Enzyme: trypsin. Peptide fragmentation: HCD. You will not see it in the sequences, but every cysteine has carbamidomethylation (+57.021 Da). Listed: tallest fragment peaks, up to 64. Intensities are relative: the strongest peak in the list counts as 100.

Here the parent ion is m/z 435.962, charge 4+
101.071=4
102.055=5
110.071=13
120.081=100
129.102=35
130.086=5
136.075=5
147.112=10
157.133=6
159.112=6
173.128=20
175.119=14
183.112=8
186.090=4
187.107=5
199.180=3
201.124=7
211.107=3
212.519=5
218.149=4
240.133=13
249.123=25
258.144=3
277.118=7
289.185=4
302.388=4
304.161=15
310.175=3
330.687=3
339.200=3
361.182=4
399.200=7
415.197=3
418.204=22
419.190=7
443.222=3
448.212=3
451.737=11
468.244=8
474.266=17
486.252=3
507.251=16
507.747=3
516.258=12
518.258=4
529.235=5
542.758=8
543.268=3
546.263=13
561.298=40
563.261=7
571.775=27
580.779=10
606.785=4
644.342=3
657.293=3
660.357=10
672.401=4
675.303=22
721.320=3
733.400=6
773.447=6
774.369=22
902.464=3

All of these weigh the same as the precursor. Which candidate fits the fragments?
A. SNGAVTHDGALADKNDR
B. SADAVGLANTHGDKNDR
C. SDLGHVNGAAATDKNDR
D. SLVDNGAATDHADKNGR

D, i.e. SLVDNGAATDHADKNGR.

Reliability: very high, 99%
Peak labels: 110.071 = H immonium; 173.128 = a2; 175.119 = y1; 183.112 = b2-H2O; 201.124 = b2; 330.687 = y6^2+; 399.200 = y7^2+; 415.197 = int DKNG; 448.212 = y8-NH3^2+; 474.266 = y4; 507.251 = y9^2+; 507.747 = y9^2+ isotope; 542.758 = y10^2+; 543.268 = y10^2+ isotope; 606.785 = y12^2+; 660.357 = y6; 721.320 = y14^2+